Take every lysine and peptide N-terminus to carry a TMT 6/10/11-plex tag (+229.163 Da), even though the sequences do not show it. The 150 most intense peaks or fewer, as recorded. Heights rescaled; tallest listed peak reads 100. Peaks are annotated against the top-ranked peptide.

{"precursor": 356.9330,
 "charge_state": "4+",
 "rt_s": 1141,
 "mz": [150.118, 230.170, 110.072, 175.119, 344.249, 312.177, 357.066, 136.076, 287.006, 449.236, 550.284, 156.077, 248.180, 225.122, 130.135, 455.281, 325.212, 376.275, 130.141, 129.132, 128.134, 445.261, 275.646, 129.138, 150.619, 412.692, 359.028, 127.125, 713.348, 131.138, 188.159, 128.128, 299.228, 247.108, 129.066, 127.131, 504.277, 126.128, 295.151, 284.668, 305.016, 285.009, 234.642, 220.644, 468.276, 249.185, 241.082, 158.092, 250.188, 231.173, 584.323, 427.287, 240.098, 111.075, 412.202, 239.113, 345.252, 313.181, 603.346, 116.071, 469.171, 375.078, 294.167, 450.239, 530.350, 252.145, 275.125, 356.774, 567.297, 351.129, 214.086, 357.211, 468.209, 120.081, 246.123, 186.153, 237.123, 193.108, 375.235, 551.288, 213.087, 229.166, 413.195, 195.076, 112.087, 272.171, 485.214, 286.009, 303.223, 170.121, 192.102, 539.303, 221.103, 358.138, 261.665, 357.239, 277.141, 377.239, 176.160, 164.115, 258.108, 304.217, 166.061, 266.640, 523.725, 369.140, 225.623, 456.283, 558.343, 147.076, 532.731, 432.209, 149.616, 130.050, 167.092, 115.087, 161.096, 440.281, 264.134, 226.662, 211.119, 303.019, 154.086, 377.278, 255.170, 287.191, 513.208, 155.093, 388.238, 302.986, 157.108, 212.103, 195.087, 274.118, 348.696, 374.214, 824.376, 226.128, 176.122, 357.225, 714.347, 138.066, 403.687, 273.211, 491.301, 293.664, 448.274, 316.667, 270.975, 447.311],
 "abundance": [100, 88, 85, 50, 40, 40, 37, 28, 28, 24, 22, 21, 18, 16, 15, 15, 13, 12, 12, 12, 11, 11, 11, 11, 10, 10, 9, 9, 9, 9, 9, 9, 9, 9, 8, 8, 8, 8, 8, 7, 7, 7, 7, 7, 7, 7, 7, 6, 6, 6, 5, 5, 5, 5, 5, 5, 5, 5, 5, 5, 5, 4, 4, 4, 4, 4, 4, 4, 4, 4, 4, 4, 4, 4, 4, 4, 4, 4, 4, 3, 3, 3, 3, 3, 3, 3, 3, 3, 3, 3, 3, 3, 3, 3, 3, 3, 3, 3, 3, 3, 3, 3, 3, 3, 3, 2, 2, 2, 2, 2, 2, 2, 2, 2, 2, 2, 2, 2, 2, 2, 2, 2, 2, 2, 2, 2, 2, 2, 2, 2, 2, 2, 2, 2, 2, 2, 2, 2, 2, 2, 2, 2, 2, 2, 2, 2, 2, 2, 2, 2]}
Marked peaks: [(175.119, "y(1)+"), (312.177, "y(2)+"), (449.236, "y(3)+"), (225.122, "y(3)++"), (550.284, "y(4)+"), (275.646, "y(4)++"), (713.348, "y(5)+"), (455.281, "b(2)+"), (584.323, "b(3)+"), (157.108, "y(1)-H2O+"), (158.092, "y(1)-NH3+"), (294.167, "y(2)-H2O+"), (295.151, "y(2)-NH3+"), (432.209, "y(3)-NH3+"), (266.640, "y(4)-H2O++"), (824.376, "y(6)-NH3+"), (412.202, "y(6)-H2O++"), (412.692, "y(6)-NH3++"), (567.297, "b(3)-NH3+"), (299.228, "a(1)+"), (427.287, "a(2)+"), (110.072, "immonium H"), (112.087, "immonium R-NH3"), (136.076, "immonium Y"), (230.170, "intact tag"), (126.128, "reporter"), (127.125, "reporter"), (127.131, "reporter"), (128.128, "reporter"), (128.134, "reporter"), (129.132, "reporter"), (129.138, "reporter"), (130.135, "reporter"), (130.141, "reporter"), (131.138, "reporter"), (111.075, "immonium H isotope"), (176.122, "y(1)+ isotope"), (225.623, "y(3)++ isotope"), (231.173, "intact tag isotope"), (313.181, "y(2)+ isotope"), (413.195, "y(6)-NH3++ isotope"), (450.239, "y(3)+ isotope"), (456.283, "b(2)+ isotope"), (551.288, "y(4)+ isotope"), (714.347, "y(5)+ isotope")]
Likeliest peptide: PQEQYTHHR - confident
Mods: only the fixed ones | Explained intensity: 49% | Bonds covered: 7 of 8 | Protein: Sarcoglycan delta (SGCD, F6TWW7) | Location: 61-69 | Organism: Equus caballus | Neutral mass: 1423.703 Da

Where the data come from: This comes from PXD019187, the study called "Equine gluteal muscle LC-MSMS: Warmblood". Material from Equus caballus was analysed. Sample details: strain: Warmblood; material: gluteus medius muscle; mixed groups: myofibrillar myopathy and control horses in one TMT10 set; extract: RIPA buffer protein extract, tryptic peptides. Enzyme: trypsin. Mass spectrometer: Q Exactive HF.